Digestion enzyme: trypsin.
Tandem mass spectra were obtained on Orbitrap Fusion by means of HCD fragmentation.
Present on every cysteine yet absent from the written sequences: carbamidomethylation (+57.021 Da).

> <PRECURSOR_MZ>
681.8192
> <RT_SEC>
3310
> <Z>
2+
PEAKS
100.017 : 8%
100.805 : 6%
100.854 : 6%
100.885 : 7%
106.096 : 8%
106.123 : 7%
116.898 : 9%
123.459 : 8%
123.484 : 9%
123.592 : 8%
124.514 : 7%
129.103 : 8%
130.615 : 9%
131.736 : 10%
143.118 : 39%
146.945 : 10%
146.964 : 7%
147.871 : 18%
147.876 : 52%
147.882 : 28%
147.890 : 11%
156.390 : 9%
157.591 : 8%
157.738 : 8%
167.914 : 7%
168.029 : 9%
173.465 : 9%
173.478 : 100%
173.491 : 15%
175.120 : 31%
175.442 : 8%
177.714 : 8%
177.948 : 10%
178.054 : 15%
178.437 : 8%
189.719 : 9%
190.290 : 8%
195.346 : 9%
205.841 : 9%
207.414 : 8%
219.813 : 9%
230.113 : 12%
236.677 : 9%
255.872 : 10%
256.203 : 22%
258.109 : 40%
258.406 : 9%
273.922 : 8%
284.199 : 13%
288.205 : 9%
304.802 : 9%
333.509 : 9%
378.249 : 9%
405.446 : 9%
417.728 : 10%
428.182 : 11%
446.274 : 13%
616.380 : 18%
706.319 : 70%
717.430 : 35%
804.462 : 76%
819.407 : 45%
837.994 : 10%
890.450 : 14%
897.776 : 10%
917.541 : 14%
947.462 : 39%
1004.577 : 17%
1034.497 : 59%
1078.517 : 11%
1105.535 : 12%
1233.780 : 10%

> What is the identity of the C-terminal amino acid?
Arginine, symbol R.

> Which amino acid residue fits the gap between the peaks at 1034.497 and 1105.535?
That is a gap of 71.038, so it matches alanine (A) (residue mass 71.037).

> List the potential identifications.
AGEASGALGEVMDR
Match confidence: almost certain

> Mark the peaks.
706.32  y6
1034.50  y10
819.41  y7
258.11  b3
947.46  y9
175.12  y1
890.45  y8
1105.54  y11
230.11  a3
Likely interfering peptide: AASESLSTAVASLR (2+, m/z 681.87): y2 288.21, y4 446.27, y6 616.38, y7 717.43, y8 804.46, y9 917.54, y10 1004.58